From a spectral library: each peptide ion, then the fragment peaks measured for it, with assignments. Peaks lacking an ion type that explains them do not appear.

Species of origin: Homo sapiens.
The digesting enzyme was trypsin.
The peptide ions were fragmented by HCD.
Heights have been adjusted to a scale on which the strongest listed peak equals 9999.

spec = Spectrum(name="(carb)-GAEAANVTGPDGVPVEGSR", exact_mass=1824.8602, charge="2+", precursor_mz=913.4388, peakList=[
    (214.116, 495, "internal-NV"),
    (273.119, 427, "a3"),
    (301.114, 3118, "b3"),
    (319.173, 2068, "y3"),
    (372.152, 6912, "b4"),
    (443.189, 3962, "b5"),
    (557.231, 855, "b6"),
    (644.336, 9999, "y6"),
    (656.295, 6088, "b7"),
    (800.422, 2825, "y8"),
    (1012.502, 4064, "y10"),
    (1069.531, 6270, "y11"),
    (1170.573, 8771, "y12"),
    (1252.593, 4340, "y13-NH3"),
    (1269.622, 782, "y13")
])
Estimated confidence: 99%